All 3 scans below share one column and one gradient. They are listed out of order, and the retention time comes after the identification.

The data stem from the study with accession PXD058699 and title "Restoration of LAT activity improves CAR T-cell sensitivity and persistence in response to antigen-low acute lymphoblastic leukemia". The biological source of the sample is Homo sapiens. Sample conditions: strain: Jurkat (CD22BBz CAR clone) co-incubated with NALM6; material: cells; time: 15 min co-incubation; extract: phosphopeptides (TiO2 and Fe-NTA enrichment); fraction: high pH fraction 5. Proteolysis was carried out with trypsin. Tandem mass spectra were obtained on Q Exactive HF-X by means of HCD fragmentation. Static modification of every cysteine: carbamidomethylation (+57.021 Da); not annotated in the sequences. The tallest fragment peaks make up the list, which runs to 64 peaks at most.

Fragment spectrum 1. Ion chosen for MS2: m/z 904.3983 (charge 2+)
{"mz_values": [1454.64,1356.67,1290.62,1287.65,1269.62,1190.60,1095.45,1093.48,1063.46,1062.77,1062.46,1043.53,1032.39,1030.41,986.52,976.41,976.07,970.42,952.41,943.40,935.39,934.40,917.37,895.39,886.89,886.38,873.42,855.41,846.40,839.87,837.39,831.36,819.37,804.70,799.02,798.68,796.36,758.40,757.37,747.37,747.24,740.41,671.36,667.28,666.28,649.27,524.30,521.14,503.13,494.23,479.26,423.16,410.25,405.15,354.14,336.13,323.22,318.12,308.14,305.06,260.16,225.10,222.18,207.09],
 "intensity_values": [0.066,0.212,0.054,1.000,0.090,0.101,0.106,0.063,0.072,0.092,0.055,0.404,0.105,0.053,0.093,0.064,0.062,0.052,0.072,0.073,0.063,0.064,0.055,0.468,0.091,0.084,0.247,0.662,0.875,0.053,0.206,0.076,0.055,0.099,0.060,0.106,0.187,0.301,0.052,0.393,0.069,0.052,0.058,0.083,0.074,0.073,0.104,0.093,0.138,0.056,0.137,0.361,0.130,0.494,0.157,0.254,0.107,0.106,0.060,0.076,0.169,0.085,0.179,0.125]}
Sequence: ESHS[Phospho]PFGLDSFNSTAK[Label:2H(4)] [99%]
Peak assignments: 207.09 (int(SH-18)), 222.18 (y2), 225.10 (int(SH)), 305.06 (int(HS[Phospho])), 323.22 (y3), 336.13 (b3-18), 354.14 (b3), 410.25 (y4), 423.16 (b4-98), 503.13 (b4-18), 521.14 (b4), 524.30 (y5), 667.28 (b6-98), 671.36 (y6), 747.24 (b6-18), 747.37 (y14-98(2+)), 758.40 (y7), 796.36 (y14(2+)), 831.36 (y15-17(2+)), 837.39 (b8-98), 839.87 (y15(2+)), 855.41 (prec-98(2+)), 873.42 (y8), 895.39 (prec-18(2+)), 952.41 (b9-98), 986.52 (y9), 1032.39 (b9-18), 1043.53 (y10), 1190.60 (y11), 1287.65 (y12), 1356.67 (y13-98), 1454.64 (y13)
RT: 71.6 min

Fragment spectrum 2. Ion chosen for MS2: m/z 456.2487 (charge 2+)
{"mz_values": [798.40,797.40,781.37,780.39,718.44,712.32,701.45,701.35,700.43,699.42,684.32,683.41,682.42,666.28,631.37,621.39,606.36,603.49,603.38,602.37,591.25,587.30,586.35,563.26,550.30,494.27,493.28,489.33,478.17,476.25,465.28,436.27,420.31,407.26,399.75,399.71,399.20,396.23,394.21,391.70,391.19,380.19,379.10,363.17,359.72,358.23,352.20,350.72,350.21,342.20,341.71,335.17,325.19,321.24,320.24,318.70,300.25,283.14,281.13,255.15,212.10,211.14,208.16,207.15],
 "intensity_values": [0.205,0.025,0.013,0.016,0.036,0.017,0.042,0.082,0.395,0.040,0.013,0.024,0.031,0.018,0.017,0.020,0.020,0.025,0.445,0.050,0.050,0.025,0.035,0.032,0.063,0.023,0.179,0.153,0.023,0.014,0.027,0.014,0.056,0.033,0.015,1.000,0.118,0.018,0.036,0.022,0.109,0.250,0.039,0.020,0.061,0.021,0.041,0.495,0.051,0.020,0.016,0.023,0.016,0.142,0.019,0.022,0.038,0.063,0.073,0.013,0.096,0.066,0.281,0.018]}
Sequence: LPNS[Phospho]VLGK[Label:2H(4)] [99%]
Peak assignments: 208.16 (y2), 211.14 (b2), 212.10 (int(PN)), 321.24 (y3), 325.19 (b3), 350.72 (y7-98(2+)), 379.10 (int(PNS[Phospho])), 391.19 (y7-17(2+)), 394.21 (b4-98), 399.71 (y7(2+)), 407.26 (prec-98(2+)), 420.31 (y4), 478.17 (int(PNS[Phospho]V)), 489.33 (y5-98), 493.28 (b5-98), 563.26 (a5), 587.30 (y5), 591.25 (b5), 603.38 (y6-98), 606.36 (b6-98), 700.43 (y7-98), 701.35 (y6), 780.39 (y7-18), 781.37 (y7-17), 798.40 (y7)
RT: 49.7 min

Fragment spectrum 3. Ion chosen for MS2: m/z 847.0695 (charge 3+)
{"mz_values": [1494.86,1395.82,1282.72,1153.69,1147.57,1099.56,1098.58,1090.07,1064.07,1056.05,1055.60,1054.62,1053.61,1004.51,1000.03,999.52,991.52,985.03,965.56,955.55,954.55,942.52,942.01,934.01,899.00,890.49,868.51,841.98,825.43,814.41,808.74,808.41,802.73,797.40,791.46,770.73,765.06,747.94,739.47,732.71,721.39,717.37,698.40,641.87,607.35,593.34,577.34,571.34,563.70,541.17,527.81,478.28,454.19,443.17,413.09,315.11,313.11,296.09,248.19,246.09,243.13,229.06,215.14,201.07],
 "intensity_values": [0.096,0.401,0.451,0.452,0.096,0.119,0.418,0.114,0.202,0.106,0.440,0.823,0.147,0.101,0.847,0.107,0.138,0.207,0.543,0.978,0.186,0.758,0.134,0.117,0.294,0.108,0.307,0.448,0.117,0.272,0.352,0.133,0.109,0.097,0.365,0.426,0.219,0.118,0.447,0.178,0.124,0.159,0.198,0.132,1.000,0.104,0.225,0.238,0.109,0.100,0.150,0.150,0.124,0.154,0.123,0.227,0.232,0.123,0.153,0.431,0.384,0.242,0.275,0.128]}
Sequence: MNS[Phospho]QDSNTSVLEVVSEK[Label:2H(4)]PLSER[Label:13C(6)] [99%]
Peak assignments: 215.14 (int(LE-28)), 229.06 (b2-17), 243.13 (int(LE)), 246.09 (b2), 315.11 (b3-98), 413.09 (b3), 443.17 (b4-98), 478.28 (y8(2+)), 527.81 (y9(2+)), 577.34 (y10(2+)), 607.35 (y5), 641.87 (y11(2+)), 698.40 (y12(2+)), 739.47 (y6), 747.94 (y13(2+)), 791.46 (y14(2+)), 814.41 (prec-98(3+)), 841.98 (y15(2+)), 868.51 (y7), 890.49 (y16-17(2+)), 899.00 (y16(2+)), 934.01 (y17-17(2+)), 942.52 (y17(2+)), 955.55 (y8), 991.52 (y18-17(2+)), 1000.03 (y18(2+)), 1054.62 (y9), 1064.07 (y19(2+)), 1098.58 (y20-98(2+)), 1147.57 (y20(2+)), 1153.69 (y10), 1282.72 (y11), 1395.82 (y12), 1494.86 (y13)
RT: 87.7 min